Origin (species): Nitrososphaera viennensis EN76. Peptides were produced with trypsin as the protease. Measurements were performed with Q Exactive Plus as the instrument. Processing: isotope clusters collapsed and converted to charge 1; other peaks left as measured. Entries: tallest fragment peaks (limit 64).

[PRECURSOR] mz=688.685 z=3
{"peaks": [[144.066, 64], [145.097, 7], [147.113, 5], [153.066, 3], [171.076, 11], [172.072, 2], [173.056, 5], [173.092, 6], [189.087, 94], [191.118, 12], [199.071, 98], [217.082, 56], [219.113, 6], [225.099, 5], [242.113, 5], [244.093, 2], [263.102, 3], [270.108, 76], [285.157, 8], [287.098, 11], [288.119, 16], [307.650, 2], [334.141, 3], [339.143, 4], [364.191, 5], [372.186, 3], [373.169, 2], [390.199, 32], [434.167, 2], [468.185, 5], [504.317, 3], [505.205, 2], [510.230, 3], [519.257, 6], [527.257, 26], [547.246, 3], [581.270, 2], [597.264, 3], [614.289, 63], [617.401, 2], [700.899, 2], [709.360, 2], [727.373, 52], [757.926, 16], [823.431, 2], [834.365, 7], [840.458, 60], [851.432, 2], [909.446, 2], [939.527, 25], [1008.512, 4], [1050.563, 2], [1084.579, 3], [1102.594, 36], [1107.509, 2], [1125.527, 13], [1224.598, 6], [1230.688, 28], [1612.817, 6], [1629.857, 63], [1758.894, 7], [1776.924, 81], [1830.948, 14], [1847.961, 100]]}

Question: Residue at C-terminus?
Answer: Lysine (K)

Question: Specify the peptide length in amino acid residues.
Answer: Number of residues: 18.

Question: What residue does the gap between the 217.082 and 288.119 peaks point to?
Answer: Measured gap 71.037 versus residue mass 71.037: a match to alanine (A).

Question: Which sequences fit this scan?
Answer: DTAFDNGIKYVLLSHNEK
ID confidence: high, 99%
Close rivals: n/a

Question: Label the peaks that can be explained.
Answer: int. TA-28 (145.097), y1 (147.113), int. NG (172.072), int. TA (173.092), a2 (189.087), int. AF-28 (191.118), b2-18 (199.071), b2 (217.082), int. AF (219.113), int. SH (225.099), int. NE (244.093), int. FD (263.102), b3-18 (270.108), int. NGI (285.157), int. DNG (287.098), b3 (288.119), y5^2 (307.650), int. AFD (334.141), int. SHN (339.143), y6^2 (364.191), y3-18 (372.186), y3-17 (373.169), y3 (390.199), int. FDNG (434.167), int. SHNE (468.185), int. IKYV (504.317), y4-17 (510.230), y4 (527.257), y5-17 (597.264), y5 (614.289), y12^2 (700.899), y6-18 (709.360), y6 (727.373), y13^2 (757.926), y7-17 (823.431), b8 (834.365), y7 (840.458), y8 (939.527), y9-18 (1084.579), y9 (1102.594), b10-18 (1107.509), b10 (1125.527), b11 (1224.598), y10 (1230.688), y14 (1629.857), y15 (1776.924), y16-17 (1830.948), y16 (1847.961)

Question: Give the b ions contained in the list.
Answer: b2, b3, b8, b10 and b11.

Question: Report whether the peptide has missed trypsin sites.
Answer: missed=1; after K9.

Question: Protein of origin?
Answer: aspartate-semialdehyde dehydrogenase (asd, A0A060HJF8), residues 321 to 338.

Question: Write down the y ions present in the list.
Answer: y1, y3, y4, y5, y6, y7, y8, y9, y10, y12, y13, y14, y15 and y16.